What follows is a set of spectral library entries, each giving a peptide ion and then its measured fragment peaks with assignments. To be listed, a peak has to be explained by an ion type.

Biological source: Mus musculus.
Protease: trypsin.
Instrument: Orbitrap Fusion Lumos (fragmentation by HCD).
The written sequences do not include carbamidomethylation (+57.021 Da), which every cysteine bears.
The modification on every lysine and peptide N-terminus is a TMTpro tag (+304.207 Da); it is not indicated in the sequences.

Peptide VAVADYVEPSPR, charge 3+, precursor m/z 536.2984
136.076	0.714 imm(Y)
175.119	0.054 y1
187.072	0.058 internal AD
201.123	0.034 internal VE-CO
228.632	0.083 y4 2+
229.119	0.041 internal VE
235.144	0.058 internal YV-CO
251.103	0.071 internal DY-CO
255.146	0.152 y2-NH3
263.140	0.023 internal YV
272.172	0.100 y2
279.098	0.029 internal DY
286.140	0.036 internal VAD
305.215	0.025 cleaved tag
342.178	0.025 y3-NH3
359.204	0.072 y3
376.288	0.037 a1
404.283	0.194 b1
438.247	0.065 y4-H2O
439.228	0.039 y4-NH3
456.257	1.000 y4
475.321	0.476 b2
546.394	0.031 a3
567.289	0.097 y5-H2O
574.389	0.450 b3
585.300	0.375 y5
645.427	0.128 b4
684.369	0.303 y6
760.454	0.953 b5
847.433	0.104 y7
895.523	0.052 a6
923.518	0.221 b6
962.460	0.099 y8
1033.497	0.043 y9
Conf.: firm, 99%

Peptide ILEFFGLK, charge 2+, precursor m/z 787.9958
120.081	0.052 imm(F)
243.134	0.019 internal LE
305.215	0.467 cleaved tag
352.166	0.021 internal FFG
390.304	0.468 a1
418.299	1.000 b1
451.320	0.689 y1
503.390	0.040 a2
531.383	0.452 b2
564.404	0.181 y2
621.426	0.638 y3
632.431	0.109 a3
660.426	0.710 b3
768.495	0.425 y4
778.989	0.039 precursor-H2O 2+
779.500	0.147 a4
807.495	0.517 b4
915.564	0.432 y5
926.570	0.108 a5
954.563	0.352 b5
1011.585	0.364 b6
1026.603	0.046 y6-H2O
1044.608	0.232 y6
1096.675	0.070 a7
1124.668	0.252 b7
1157.690	0.401 y7
Conf.: firm, 99%